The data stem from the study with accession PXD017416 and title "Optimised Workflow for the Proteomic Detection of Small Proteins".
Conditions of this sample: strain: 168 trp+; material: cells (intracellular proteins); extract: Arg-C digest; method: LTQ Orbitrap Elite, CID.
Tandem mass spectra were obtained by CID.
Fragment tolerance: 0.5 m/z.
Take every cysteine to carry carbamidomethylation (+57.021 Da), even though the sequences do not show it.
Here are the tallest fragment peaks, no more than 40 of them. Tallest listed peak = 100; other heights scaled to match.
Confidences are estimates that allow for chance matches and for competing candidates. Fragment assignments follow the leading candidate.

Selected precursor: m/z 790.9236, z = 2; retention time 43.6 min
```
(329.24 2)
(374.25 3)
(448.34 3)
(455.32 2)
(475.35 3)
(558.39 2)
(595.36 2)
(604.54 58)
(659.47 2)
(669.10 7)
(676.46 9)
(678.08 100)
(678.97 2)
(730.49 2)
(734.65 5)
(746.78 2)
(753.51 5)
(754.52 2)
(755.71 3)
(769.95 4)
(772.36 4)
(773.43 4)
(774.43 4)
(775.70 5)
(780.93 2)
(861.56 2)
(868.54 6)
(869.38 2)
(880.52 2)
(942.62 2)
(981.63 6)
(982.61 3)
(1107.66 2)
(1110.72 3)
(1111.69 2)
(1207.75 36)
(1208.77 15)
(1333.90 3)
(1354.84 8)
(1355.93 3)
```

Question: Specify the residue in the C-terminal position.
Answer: Residue: lysine (K).

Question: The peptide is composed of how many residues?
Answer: Length: 13 residues.

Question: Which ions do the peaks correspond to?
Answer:
475.35  y4
753.51  y6 +YD
868.54  y7 +D
981.63  y8 +I
1110.72  y9 +E
1207.75  y10 +P
604.54  y10++
1354.84  y11 +F
678.08  y11++
734.65  y12++ +I
374.25  b3 +LIF
1333.90  b11
669.10  y11-H2O++
754.52  y6 isotope
869.38  y7 isotope
982.61  y8 isotope
1111.69  y9 isotope
1208.77  y10 isotope
1355.93  y11 isotope

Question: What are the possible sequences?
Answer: LIFPEIDYDKVTK
Estimated confidence: confident, 99%

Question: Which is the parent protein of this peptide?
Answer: Large ribosomal subunit protein uL5 (rplE, P12877), residues 136 to 148.

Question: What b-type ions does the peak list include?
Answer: b3 and b11.

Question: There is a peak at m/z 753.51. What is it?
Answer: For m/z 753.51, the assignment is y6: the last 6 residues (YDKVTK), charge 1+.